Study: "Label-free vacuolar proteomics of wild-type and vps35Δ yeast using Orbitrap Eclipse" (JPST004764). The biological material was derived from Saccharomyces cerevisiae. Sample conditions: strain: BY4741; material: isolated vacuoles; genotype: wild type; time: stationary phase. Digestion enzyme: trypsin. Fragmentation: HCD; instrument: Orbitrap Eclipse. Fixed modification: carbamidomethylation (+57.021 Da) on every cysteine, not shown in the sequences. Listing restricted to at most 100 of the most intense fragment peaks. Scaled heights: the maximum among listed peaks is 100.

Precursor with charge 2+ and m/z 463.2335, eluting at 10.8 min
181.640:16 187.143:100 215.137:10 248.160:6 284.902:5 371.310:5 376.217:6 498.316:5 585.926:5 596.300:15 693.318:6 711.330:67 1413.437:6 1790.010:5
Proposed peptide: TIDGYQTK, 0.99
Elemental formula: C40H64N10O15
Calculated mass: 924.4553 Da
Backbone bonds with an ion: 4 of 7
Protein's organism: Saccharomyces cerevisiae
Precursor neutral mass: 924.452 Da
Ions assigned: 187.143 = a(2); 215.137 = b(2); 248.160 = y(2); 376.217 = y(3); 596.300 = y(5); 693.318 = y(6)-H2O; 711.330 = y(6)